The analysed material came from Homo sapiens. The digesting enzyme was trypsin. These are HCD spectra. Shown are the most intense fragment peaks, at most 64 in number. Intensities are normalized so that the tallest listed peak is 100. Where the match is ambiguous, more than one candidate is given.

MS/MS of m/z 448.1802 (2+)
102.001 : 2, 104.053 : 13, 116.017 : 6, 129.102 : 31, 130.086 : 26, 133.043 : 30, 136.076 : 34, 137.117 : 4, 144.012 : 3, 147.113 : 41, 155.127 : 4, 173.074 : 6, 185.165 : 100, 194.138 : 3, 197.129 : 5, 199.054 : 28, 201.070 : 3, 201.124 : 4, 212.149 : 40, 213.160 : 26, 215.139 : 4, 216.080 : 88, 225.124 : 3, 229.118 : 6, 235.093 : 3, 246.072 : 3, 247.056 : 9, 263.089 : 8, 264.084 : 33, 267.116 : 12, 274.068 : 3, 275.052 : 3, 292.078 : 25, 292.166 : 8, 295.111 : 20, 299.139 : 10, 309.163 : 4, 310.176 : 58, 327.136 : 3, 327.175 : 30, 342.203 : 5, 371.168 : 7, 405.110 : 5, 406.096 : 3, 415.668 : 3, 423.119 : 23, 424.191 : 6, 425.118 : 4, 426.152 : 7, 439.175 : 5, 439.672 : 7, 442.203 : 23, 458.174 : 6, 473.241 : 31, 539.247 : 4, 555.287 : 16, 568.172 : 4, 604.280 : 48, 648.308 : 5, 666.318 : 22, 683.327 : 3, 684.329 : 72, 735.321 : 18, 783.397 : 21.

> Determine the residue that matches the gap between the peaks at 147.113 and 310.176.
Observed difference: 163.063. Matching residue: tyrosine (Y). Residue mass: 163.063.

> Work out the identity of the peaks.
310.18 → y2
604.28 → y4
147.11 → y1
136.08 → Imm-Y
264.08 → a2
473.24 → y3
129.10 → y1-H2O
133.04 → a1
130.09 → y1-NH3
292.08 → b2
423.12 → b3
735.32 → y5
104.05 → Imm-M
292.17 → y2-H2O
426.15 → int. MMY
458.17 → int. MYY
439.18 → prec-H2O++
405.11 → b3-H2O
568.17 → b4-H2O
274.07 → b2-H2O

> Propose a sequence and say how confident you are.
C[Carbamidomethyl]MMYYK, confident, 99%

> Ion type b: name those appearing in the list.
b2 and b3.

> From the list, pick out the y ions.
y1, y2, y3, y4 and y5.

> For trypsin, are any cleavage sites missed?
There are none.

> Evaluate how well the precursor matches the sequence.
The theoretical m/z is 448.1792, which gives an error of +2.3 ppm.